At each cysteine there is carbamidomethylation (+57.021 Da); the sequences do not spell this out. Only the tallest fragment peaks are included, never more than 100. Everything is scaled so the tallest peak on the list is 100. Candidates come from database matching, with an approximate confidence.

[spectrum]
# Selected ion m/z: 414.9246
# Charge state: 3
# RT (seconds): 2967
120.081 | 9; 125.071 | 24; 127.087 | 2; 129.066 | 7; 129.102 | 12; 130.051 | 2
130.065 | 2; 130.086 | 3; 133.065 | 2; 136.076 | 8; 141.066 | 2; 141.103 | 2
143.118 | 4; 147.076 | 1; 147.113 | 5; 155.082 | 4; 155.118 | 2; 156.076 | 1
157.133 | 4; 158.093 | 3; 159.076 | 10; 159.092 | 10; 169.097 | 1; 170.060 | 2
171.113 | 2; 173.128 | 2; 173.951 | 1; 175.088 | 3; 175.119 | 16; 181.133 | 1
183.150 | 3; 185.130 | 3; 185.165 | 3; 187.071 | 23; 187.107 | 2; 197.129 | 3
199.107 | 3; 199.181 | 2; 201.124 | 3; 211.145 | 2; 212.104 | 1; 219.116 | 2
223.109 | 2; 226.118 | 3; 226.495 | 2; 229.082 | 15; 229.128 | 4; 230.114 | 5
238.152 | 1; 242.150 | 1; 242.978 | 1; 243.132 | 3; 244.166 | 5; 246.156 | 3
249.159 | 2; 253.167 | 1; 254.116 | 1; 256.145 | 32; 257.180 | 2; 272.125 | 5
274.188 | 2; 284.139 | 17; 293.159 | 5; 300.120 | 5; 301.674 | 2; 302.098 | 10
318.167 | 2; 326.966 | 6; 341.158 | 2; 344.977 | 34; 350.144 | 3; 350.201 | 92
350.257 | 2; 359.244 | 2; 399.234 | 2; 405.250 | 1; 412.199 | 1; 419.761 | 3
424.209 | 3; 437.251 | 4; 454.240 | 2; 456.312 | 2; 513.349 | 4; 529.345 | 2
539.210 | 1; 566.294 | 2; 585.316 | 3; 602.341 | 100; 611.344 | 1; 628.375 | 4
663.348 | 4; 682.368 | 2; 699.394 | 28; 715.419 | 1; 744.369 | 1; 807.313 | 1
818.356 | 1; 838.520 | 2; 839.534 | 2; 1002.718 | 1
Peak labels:
129.102: y1-18
130.086: y1-17
136.076: imm(Y)
147.113: y1
244.166: y2
257.180: y4(2+)
405.250: b3
419.761: y7(2+)
513.349: y4
628.375: y5
838.520: y7
Top hit: KYLPLDLRPK
Est. probability: 90%
Close rivals: none in contention
Mods: none
Formula: C59H99N15O14
Monoisotopic mass: 1241.7496 Da
Error: +1.9 ppm
Explained intensity: 8%
Bond coverage: 5 of 9
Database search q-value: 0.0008
Order not shown by the fragments: K1-L3, P4-L5, L7-R8

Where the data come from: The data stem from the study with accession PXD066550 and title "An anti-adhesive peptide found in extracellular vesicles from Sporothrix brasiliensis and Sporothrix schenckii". The sample was obtained from Sporothrix sp. Enzymatic digestion was performed using trypsin. MS instrument: Orbitrap Exploris 480 | fragmentation: HCD.